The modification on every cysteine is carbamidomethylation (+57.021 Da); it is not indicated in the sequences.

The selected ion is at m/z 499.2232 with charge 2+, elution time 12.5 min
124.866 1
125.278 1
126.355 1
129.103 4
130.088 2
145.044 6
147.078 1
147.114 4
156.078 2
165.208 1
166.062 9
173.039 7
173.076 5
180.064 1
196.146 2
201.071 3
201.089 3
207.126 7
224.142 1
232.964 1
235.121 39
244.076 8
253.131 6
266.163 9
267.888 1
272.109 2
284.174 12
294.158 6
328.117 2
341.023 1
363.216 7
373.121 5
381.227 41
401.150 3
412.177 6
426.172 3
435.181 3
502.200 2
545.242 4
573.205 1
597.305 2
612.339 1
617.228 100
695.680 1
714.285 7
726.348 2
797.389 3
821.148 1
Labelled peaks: nothing assigned
Proposed sequence: unknown

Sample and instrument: Protein digestion was performed with trypsin. Spectra from Orbitrap Exploris 480, fragmentation method HCD.